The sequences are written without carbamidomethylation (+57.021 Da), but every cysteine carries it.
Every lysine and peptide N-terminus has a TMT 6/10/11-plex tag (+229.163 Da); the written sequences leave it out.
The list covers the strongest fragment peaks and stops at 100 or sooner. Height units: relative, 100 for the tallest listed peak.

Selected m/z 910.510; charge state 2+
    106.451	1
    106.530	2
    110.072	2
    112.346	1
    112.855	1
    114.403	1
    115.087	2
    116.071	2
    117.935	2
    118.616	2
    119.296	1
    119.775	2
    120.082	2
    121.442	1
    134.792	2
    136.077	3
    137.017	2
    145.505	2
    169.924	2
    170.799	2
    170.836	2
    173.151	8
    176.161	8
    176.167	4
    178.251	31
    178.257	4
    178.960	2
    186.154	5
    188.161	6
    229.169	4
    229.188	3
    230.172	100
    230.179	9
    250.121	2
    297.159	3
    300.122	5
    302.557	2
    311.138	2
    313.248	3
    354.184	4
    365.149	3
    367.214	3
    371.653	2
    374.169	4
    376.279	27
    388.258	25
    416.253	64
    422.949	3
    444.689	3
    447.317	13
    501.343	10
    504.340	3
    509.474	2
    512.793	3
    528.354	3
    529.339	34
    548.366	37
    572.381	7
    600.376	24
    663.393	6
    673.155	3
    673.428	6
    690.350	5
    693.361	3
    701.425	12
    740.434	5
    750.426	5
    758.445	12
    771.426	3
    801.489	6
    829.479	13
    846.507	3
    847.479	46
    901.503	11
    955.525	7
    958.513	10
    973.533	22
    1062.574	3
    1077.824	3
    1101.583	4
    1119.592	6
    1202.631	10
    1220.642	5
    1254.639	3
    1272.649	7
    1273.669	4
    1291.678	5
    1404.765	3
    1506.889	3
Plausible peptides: no reliable match

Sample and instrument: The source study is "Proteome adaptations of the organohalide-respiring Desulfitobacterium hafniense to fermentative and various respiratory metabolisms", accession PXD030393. The specimen is from Desulfitobacterium hafniense DCB-2. Conditions of this sample: strain: DCB-2; material: cells; extract: OFF-Gel peptide fraction; fraction: 05. enzyme=trypsin. Data were collected with HCD fragmentation on Orbitrap Fusion Lumos.